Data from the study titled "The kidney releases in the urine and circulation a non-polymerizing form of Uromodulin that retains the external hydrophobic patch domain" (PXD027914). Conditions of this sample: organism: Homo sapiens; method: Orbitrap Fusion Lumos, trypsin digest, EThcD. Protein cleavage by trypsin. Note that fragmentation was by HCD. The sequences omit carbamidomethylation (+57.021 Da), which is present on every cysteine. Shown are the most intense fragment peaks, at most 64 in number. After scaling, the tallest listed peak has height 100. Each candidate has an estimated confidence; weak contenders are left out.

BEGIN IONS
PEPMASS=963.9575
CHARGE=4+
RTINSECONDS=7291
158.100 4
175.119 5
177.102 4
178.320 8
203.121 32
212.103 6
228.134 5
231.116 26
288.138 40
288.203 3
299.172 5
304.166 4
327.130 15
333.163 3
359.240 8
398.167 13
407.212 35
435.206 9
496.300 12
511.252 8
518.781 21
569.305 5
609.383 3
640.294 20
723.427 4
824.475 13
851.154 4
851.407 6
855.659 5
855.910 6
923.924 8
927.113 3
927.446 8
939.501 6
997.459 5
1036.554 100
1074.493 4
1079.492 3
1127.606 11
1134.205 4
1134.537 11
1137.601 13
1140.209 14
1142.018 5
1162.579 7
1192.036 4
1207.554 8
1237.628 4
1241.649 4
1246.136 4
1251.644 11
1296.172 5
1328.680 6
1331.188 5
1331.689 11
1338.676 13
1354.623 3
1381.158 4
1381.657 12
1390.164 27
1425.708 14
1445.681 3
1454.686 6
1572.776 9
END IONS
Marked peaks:
175.119,y1
288.203,y2
359.240,y3
496.300,y4
609.383,y5
723.427,y6
824.475,y7
939.501,y8
1036.554,y9
518.781,y9++
1137.601,y10
569.305,y10++
1251.644,y11
1338.676,y12
1425.708,y13
1572.776,y14
1390.164,y25++
927.113,y25+++
1454.686,y26++
1140.209,y31+++
231.116,b2
288.138,b3
435.206,b4
1074.493,b10
1381.158,y25-H2O++
1381.657,y25-NH3++
1445.681,y26-H2O++
927.446,b9-H2O
203.121,a2
407.212,a4
212.103,int(PN)
228.134,int(NI)
304.166,int(VGF)
327.130,int(PND)
398.167,int(PNDA)
511.252,int(PNDAL)
640.294,int(PNDALE)
Best match: MVGFPNDALEPAQCHGDLSLQFSSNTPDTNIHALR, probability 0.99
PTMs: only the fixed ones
Elemental formula: C165H254N48O55S2
Calculated monoisotopic mass: 3851.7996 Da
Precursor error: +0.3 ppm
Share of listed intensity explained: 78%
Neutral mass: 3851.801 Da